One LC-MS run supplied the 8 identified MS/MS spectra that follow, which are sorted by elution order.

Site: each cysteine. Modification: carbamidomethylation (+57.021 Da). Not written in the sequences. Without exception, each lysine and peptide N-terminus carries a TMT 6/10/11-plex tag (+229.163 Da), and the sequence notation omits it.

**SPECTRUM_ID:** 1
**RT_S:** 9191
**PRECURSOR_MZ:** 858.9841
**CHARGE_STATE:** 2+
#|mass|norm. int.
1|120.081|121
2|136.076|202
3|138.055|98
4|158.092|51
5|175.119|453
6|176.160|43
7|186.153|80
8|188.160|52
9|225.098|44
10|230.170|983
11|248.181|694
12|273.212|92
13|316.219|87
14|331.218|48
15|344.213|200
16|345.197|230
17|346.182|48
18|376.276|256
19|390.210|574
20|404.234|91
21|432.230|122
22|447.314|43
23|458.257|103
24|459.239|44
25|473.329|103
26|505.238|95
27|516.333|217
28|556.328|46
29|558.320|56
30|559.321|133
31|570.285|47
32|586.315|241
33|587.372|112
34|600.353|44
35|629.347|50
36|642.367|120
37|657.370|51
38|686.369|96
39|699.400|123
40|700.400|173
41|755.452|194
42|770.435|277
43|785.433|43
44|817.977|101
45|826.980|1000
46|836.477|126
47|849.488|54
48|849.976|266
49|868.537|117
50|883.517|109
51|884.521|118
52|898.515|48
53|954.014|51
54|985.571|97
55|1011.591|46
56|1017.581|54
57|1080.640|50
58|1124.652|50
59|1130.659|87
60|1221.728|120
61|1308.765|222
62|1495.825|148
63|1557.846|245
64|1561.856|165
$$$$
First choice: NNQLALTLIDTNR as its M+2 isotope (highly likely)
Modified residues: only the fixed ones
Formula: C70[13C]4H128N21[15N]O24
Peak annotations: 230.170 -> intact tag | 390.210 -> y(3) | 175.119 -> y(1) | 770.435 -> b(5) | 586.315 -> b(3) | 344.213 -> b(1) | 700.400 -> b(4)+i | 559.321 -> a(3)+i | 699.400 -> b(4) | 884.521 -> b(6)+i | 883.517 -> b(6) | 458.257 -> b(2) | 505.238 -> y(4) | 316.219 -> a(1) | 558.320 -> a(3) | 158.092 -> y(1)-NH3 | 556.328 -> y(10)-H2O^2

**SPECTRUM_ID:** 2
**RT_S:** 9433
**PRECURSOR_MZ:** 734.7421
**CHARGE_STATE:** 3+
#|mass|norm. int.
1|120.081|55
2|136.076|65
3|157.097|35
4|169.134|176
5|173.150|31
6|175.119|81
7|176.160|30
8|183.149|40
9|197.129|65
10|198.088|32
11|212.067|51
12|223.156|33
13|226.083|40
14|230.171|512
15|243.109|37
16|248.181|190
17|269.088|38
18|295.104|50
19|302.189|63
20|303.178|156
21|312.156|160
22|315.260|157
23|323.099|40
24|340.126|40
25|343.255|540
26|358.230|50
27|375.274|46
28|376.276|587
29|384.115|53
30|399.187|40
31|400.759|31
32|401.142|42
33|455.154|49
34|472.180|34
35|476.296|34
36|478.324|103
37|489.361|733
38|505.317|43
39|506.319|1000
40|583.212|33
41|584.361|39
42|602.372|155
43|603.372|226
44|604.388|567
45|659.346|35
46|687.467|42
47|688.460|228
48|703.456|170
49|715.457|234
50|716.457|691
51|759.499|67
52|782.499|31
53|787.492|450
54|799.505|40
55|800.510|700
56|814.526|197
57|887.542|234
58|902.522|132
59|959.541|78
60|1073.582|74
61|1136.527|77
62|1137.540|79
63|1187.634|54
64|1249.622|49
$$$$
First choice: LYPIAN(+0.98)GNNQSPVDIK (almost certain)
Modified residues: deamidation on N6
Formula: C93[13C]8H162N22[15N]2O30
Peak annotations: 506.319 -> b(2) | 489.361 -> y(2) | 800.510 -> y(5) | 716.457 -> b(4) | 376.276 -> y(1) | 604.388 -> y(3) | 343.255 -> b(1) | 230.171 -> intact tag | 787.492 -> b(5) | 887.542 -> y(6) | 688.460 -> a(4) | 603.372 -> b(3) | 169.134 -> internal PV-CO | 703.456 -> y(4) | 312.156 -> internal PVD | 315.260 -> a(1) | 902.522 -> b(6) | 478.324 -> a(2) | 959.541 -> b(7) | 1073.582 -> b(8) | 759.499 -> a(5) | 136.076 -> immonium Y | 197.129 -> internal PV | 1187.634 -> b(9) | 401.142 -> internal N(+0.98)GNN | 399.187 -> internal SPVD | 243.109 -> internal NQ | 782.499 -> y(5)-H2O | 400.759 -> y(5)^2

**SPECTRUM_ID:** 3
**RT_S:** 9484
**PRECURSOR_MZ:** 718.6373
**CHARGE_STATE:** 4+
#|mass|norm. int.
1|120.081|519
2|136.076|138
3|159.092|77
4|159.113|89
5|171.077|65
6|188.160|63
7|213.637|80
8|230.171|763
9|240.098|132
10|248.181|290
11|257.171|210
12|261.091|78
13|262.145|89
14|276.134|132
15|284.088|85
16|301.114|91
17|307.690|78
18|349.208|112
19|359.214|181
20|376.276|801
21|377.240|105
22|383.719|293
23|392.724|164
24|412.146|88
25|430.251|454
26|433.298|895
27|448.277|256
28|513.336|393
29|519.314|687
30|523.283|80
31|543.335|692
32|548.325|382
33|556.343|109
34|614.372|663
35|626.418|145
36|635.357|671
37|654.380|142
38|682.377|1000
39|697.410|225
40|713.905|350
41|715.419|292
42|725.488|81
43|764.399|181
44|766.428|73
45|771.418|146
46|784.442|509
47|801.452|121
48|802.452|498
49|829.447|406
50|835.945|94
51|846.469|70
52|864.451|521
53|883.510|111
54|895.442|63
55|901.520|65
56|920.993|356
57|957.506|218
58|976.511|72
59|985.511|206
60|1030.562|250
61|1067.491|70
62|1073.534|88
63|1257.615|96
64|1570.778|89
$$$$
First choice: EAIATSVELGEDWERTEVLHK as its M+1 isotope (almost certain)
Modified residues: only the fixed ones
Formula: C121[13C]8H206N30[15N]2O41
Peak annotations: 376.276 -> y(1) | 230.171 -> intact tag | 543.335 -> b(3) | 614.372 -> b(4) | 864.451 -> y(12)^2 | 784.442 -> b(6)-H2O | 802.452 -> b(6) | 430.251 -> b(2) | 513.336 -> y(2) | 920.993 -> y(13)^2 | 713.905 -> y(9)^2 | 715.419 -> b(5) | 1030.562 -> b(8) | 697.410 -> b(5)-H2O | 257.171 -> y(2)^2 | 985.511 -> y(14)^2 | 359.214 -> b(1) | 771.418 -> y(10)^2 | 626.418 -> y(3) | 883.510 -> b(7)-H2O | 556.343 -> y(7)^2 | 835.945 -> y(11)^2 | 1073.534 -> b(17)^2 | 725.488 -> y(4) | 159.092 -> immonium W | 976.511 -> y(14)-H2O^2 | 901.520 -> b(7)

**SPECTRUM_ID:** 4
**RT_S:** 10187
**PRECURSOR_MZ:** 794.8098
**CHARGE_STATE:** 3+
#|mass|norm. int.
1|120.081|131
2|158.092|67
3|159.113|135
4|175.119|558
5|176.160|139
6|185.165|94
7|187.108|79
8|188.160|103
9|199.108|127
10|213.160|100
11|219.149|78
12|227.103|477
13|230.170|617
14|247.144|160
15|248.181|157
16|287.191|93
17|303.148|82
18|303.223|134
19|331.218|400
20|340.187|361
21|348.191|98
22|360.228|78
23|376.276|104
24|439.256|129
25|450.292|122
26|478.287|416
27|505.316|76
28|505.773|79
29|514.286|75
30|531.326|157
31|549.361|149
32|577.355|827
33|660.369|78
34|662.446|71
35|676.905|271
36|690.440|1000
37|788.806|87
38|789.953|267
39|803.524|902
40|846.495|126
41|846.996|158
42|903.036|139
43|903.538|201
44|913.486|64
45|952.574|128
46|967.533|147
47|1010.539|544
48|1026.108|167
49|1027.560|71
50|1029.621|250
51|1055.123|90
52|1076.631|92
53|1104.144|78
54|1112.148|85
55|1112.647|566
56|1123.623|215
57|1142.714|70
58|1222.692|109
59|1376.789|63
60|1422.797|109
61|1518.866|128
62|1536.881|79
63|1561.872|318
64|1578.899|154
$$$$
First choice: TFVIIPELVLPNREVASVR as its M+1 isotope (almost certain)
Modified residues: only the fixed ones
Formula: C107[13C]4H186N27[15N]O29
Peak annotations: 690.440 -> b(4) | 803.524 -> b(5) | 577.355 -> b(3) | 230.170 -> intact tag | 175.119 -> y(1) | 1010.539 -> y(9)-NH3 | 227.103 -> internal PE | 478.287 -> b(2) | 331.218 -> b(1) | 340.187 -> internal IPE | 1561.872 -> y(14)-NH3 | 676.905 -> y(12)^2 | 789.953 -> y(14)^2 | 1029.621 -> b(7) | 1123.623 -> y(10)-NH3 | 903.538 -> y(16)^2+i | 1026.108 -> y(18)^2 | 247.144 -> internal FV | 846.996 -> y(15)^2+i | 531.326 -> y(5) | 1578.899 -> y(14) | 549.361 -> a(3) | 903.036 -> y(16)^2 | 159.113 -> internal SV-CO | 303.223 -> a(1) | 120.081 -> immonium F | 439.256 -> internal PELV | 952.574 -> y(17)^2 | 199.108 -> internal PE-CO | 846.495 -> y(15)^2 | 450.292 -> a(2) | 1222.692 -> y(11)-NH3 | 213.160 -> internal VI | 185.165 -> internal VI-CO | 788.806 -> p-NH3^3 | 505.773 -> y(9)-NH3^2 | 187.108 -> internal SV | 219.149 -> internal FV-CO | 360.228 -> internal FVI | 660.369 -> y(6) | 514.286 -> y(9)^2 | 662.446 -> a(4) | 1027.560 -> y(9) | 1142.714 -> b(8) | 158.092 -> y(1)-NH3 | 913.486 -> y(8)-NH3

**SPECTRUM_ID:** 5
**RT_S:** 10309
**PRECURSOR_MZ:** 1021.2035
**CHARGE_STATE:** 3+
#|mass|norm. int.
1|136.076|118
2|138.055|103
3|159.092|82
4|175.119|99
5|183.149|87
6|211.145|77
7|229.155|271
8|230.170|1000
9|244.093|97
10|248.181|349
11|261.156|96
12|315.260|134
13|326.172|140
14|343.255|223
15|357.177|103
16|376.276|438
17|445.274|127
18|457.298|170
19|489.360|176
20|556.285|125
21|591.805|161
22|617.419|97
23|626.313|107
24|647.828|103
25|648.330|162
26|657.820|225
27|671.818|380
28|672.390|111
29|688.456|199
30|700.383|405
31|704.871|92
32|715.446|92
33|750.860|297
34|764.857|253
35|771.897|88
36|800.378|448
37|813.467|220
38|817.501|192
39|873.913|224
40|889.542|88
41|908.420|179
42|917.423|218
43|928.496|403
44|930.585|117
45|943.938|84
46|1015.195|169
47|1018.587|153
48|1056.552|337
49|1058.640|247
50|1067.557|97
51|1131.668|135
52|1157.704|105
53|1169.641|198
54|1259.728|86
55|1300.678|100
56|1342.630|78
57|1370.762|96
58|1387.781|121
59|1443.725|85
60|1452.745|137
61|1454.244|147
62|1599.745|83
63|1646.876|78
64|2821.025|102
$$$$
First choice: INNEIDQLMNQMQQIETQQRK as its M+1 isotope (highly likely)
Modified residues: only the fixed ones
Formula: C122[13C]8H220N36[15N]2O42S2
Peak annotations: 230.170 -> intact tag | 376.276 -> y(1) | 700.383 -> b(4) | 928.496 -> b(6) | 1056.552 -> b(7) | 343.255 -> b(1) | 813.467 -> b(5) | 1169.641 -> b(8) | 457.298 -> b(2) | 1015.195 -> p-NH3^3 | 1018.587 -> y(6) | 1131.668 -> y(7) | 315.260 -> a(1) | 445.274 -> y(5)^2 | 1387.781 -> y(9) | 672.390 -> a(4) | 357.177 -> internal NEI | 1300.678 -> b(9) | 1370.762 -> y(9)-NH3 | 889.542 -> y(5) | 1259.728 -> y(8) | 1646.876 -> y(11)

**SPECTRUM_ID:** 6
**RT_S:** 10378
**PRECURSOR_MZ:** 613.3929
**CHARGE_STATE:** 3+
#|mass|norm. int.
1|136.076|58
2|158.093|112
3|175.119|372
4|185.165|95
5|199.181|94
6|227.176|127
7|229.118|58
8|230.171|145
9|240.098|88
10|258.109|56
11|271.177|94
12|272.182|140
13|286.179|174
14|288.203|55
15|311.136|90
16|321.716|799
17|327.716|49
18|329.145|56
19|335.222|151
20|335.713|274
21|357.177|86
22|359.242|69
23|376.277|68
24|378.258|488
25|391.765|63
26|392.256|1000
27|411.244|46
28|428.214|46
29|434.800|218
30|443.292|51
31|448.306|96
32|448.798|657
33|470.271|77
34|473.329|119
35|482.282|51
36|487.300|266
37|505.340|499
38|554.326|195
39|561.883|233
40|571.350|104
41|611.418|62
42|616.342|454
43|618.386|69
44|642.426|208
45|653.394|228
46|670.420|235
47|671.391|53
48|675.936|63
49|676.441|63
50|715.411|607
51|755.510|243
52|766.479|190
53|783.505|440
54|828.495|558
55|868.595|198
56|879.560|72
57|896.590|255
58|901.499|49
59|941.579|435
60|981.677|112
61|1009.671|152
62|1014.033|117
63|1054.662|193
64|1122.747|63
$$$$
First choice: RGQVLILLVEQALR as its M+1 isotope (almost certain)
Modified residues: only the fixed ones
Formula: C80[13C]4H150N23[15N]O21
Peak annotations: 392.256 -> b(5)^2 | 448.798 -> b(6)^2 | 715.411 -> y(6) | 828.495 -> y(7) | 505.340 -> b(7)^2 | 616.342 -> y(5) | 783.505 -> b(5) | 941.579 -> y(8) | 175.119 -> y(1) | 335.713 -> b(4)^2 | 487.300 -> y(4) | 896.590 -> b(6) | 755.510 -> a(5) | 670.420 -> b(4) | 561.883 -> b(8)^2 | 653.394 -> b(4)-NH3 | 642.426 -> a(4) | 868.595 -> a(6) | 554.326 -> b(3)-NH3 | 1054.662 -> y(9) | 766.479 -> b(5)-NH3 | 286.179 -> b(3)^2 | 1009.671 -> b(7) | 230.171 -> intact tag | 227.176 -> internal LI | 158.093 -> y(1)-NH3 | 981.677 -> a(7) | 571.350 -> b(3) | 271.177 -> y(2)-NH3 | 199.181 -> internal LI-CO | 311.136 -> internal EQA-H2O | 240.098 -> internal EQ-H2O | 357.177 -> internal VEQ | 470.271 -> y(4)-NH3 | 879.560 -> b(6)-NH3 | 359.242 -> y(3) | 676.441 -> b(10)^2+i | 675.936 -> b(10)^2 | 1122.747 -> b(8) | 611.418 -> b(9)^2 | 229.118 -> internal VE | 258.109 -> internal EQ | 329.145 -> internal EQA | 288.203 -> y(2) | 443.292 -> b(2) | 428.214 -> internal VEQA

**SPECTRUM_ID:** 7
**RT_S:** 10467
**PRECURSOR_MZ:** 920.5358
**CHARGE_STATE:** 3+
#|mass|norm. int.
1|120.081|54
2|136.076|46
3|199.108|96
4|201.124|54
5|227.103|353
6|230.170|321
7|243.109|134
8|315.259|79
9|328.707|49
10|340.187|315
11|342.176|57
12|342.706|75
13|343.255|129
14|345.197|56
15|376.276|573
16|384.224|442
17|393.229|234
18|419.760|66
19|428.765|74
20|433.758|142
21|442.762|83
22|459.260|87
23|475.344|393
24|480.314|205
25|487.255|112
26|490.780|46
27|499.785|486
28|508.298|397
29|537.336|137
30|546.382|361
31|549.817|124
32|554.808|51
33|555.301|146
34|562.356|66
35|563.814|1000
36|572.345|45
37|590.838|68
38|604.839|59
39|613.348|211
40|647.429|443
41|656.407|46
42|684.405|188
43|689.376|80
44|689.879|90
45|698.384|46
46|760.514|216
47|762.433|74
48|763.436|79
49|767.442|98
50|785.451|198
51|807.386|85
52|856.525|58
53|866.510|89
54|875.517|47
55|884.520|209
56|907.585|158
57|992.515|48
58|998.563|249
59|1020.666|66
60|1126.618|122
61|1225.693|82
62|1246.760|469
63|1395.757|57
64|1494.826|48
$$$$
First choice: IHGFTVNQVTSVPELFLTAVK as its M+1 isotope (almost certain)
Modified residues: only the fixed ones
Formula: C123[13C]8H210N28[15N]2O34
Peak annotations: 563.814 -> b(8)^2 | 376.276 -> y(1) | 499.785 -> b(7)^2 | 1246.760 -> y(9) | 647.429 -> y(4) | 384.224 -> b(5)-H2O^2 | 475.344 -> y(2) | 546.382 -> y(3) | 227.103 -> internal PE | 230.170 -> intact tag | 340.187 -> internal PEL | 998.563 -> b(7) | 393.229 -> b(5)^2 | 760.514 -> y(5) | 613.348 -> b(9)^2 | 884.520 -> b(6) | 480.314 -> b(2) | 785.451 -> b(5) | 684.405 -> b(4) | 907.585 -> y(6) | 555.301 -> b(8)-NH3^2 | 433.758 -> b(6)-H2O^2 | 537.336 -> b(3) | 243.109 -> internal NQ | 343.255 -> b(1) | 1126.618 -> b(8) | 487.255 -> internal PELF | 767.442 -> b(5)-H2O | 199.108 -> internal PE-CO | 866.510 -> b(6)-H2O | 442.762 -> b(6)^2 | 1225.693 -> b(9) | 315.259 -> a(1) | 342.706 -> b(4)^2 | 1020.666 -> y(7) | 604.839 -> b(9)-NH3^2 | 856.525 -> a(6) | 1395.757 -> b(11)-H2O | 342.176 -> internal VNQ | 120.081 -> immonium F | 201.124 -> internal TV | 554.808 -> b(8)-H2O^2 | 1494.826 -> b(12)-H2O | 698.384 -> b(11)-H2O^2 | 490.780 -> b(7)-H2O^2 | 656.407 -> a(4)

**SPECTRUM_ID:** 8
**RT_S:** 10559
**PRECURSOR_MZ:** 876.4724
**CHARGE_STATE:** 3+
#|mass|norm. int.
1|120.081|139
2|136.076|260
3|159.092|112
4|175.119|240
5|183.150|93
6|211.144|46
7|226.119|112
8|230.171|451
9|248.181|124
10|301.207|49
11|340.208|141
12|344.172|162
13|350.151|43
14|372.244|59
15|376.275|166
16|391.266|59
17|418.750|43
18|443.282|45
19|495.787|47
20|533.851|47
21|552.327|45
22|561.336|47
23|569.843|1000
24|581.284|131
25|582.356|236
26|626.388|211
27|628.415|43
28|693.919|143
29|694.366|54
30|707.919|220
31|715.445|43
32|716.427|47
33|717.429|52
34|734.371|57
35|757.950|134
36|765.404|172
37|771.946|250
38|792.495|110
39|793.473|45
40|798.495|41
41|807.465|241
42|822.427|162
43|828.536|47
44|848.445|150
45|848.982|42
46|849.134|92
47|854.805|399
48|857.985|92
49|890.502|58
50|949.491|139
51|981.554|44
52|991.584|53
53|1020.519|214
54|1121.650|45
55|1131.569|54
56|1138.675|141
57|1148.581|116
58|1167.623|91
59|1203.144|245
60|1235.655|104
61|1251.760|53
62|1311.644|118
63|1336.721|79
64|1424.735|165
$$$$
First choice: AAARPLLTDLYQATM(+15.99)ALGYWR as its M+1 isotope (almost certain)
Modified residues: oxidation on M15
Formula: C117[13C]4H189N30[15N]O32S
Peak annotations: 569.843 -> b(9)^2 | 230.171 -> intact tag | 854.805 -> p-CH4SO^3 | 136.076 -> immonium Y | 771.946 -> b(12)^2 | 807.465 -> b(13)^2 | 175.119 -> y(1) | 582.356 -> b(4)-NH3 | 707.919 -> b(11)^2 | 1020.519 -> y(9)-CH4SO | 626.388 -> b(10)^2 | 765.404 -> y(6) | 1424.735 -> y(12)-CH4SO | 344.172 -> y(2)-NH3 | 848.445 -> y(7)-CH4SO | 340.208 -> b(5)-NH3^2 | 1138.675 -> b(9) | 949.491 -> y(8)-CH4SO | 581.284 -> y(4) | 1311.644 -> y(11)-CH4SO | 1148.581 -> y(10)-CH4SO | 159.092 -> immonium W | 792.495 -> b(6)-NH3 | 183.150 -> internal PL-CO | 857.985 -> b(14)^2 | 372.244 -> b(2) | 694.366 -> y(5) | 1251.760 -> b(10) | 301.207 -> b(1) | 211.144 -> internal PL | 1121.650 -> b(9)-NH3 | 443.282 -> b(3) | 350.151 -> internal YW | 848.982 -> b(14)-H2O^2

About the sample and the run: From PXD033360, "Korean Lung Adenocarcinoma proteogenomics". Sample origin: Homo sapiens. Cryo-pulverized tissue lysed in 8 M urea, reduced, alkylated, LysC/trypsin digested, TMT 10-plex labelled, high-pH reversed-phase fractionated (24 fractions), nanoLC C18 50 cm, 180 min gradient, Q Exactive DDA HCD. The sample: material: lung tissue; clinical group: never-smoker lung adenocarcinoma without EGFR or ALK alteration; extract: tryptic peptides, high-pH reversed-phase fraction, global proteome; fraction: 24. Peptides were generated by digestion with trypsin. Fragmentation by HCD; spectra measured on Q Exactive.